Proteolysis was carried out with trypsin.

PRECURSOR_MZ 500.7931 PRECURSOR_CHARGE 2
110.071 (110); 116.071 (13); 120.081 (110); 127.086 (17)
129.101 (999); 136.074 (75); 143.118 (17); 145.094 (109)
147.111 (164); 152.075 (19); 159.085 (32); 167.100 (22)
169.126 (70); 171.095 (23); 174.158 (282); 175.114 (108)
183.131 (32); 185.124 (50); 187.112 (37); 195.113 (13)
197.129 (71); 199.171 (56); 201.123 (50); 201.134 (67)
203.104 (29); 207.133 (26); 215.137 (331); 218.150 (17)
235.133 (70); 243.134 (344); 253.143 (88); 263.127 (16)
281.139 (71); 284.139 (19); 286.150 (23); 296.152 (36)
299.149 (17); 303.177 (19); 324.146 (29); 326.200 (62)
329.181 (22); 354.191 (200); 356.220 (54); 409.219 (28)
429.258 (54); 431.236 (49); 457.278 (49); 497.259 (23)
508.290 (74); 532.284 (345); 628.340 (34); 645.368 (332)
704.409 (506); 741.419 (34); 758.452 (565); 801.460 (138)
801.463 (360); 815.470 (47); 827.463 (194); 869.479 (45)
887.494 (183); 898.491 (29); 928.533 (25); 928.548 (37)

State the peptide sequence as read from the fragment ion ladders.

Precursor m/z 500.7931, charge 2+, neutral mass 999.572 Da.

Reading the y ions from the C-terminus, with water plus a proton (19.018) as the start:
y2 303.177: +284.159 = perhaps Q + R (order unknown)
y3 431.236: +128.059 = Q
y4 532.284: +101.048 = T
y5 645.368: +113.084 = L/I
y6 758.452: +113.084 = L/I
y7 887.494: +129.042 = E
Beyond the last y ion, up to the whole peptide (MH+): 113.08 = L/I

Series: b; read from: N-terminus; start: a proton (1.007):
b2 243.134: +242.127 = perhaps E + L/I, or K + N (order unknown)
b3 356.220: +113.086 = L/I

So far the sequence reads LELLTQ(284.159 Da), with masses in place of the unread parts. L = Leu or Ile.

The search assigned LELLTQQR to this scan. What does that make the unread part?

284.159 Da is QR, whose residues add up to 284.160.
Calculated mass 999.571 Da; observed 999.572 Da.

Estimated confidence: 0.99
Peak identities: 215.137 = a2; 243.134 = b2; 286.150 = y2-NH3; 303.177 = y2; 356.220 = b3; 431.236 = y3; 532.284 = y4; 628.340 = y5-NH3; 645.368 = y5; 741.419 = y6-NH3; 758.452 = y6; 869.479 = y7-H2O; 887.494 = y7